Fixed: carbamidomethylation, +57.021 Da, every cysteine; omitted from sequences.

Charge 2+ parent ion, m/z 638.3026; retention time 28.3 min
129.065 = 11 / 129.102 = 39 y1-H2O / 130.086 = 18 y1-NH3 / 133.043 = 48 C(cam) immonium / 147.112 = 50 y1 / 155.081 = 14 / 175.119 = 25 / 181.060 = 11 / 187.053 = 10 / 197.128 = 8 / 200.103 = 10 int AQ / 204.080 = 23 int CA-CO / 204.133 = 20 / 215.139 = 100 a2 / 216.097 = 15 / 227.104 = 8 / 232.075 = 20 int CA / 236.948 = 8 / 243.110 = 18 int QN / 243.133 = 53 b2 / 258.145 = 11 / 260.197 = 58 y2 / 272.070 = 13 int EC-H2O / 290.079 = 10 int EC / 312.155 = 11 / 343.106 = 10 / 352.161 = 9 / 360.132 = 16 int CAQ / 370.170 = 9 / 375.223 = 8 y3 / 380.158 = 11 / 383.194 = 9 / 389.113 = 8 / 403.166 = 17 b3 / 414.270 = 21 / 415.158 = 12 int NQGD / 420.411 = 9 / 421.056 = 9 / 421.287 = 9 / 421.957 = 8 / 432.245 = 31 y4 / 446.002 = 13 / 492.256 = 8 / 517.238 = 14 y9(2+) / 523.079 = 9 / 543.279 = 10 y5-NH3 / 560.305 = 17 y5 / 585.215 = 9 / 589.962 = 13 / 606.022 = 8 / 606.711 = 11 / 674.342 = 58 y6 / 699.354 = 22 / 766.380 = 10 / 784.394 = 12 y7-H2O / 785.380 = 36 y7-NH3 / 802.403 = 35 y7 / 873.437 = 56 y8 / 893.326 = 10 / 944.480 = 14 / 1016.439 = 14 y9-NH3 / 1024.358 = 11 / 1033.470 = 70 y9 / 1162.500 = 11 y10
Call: LECAQNQGDIK
Estimated confidence: near certain
Theoretical neutral mass: 1274.5925 Da
Mass error: -1.5 ppm
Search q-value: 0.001
Measured neutral mass: 1274.591 Da
Residues the ladder does not order: none

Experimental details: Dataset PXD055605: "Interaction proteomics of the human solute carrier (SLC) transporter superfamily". The sample under study is from Homo sapiens. Sample conditions: strain: HEK 293 Jump In T-REx; material: cells; genotype: overexpression of strep-HA-tagged SLC15A3; treatment: doxycycline induction; dose: 1 µg/mL doxycycline; time: 24 h induction; medium: high-glucose DMEM with 10% FBS; extract: StrepTactin affinity purification. Protein cleavage by trypsin. Acquisition details: instrument Q Exactive, fragmentation HCD.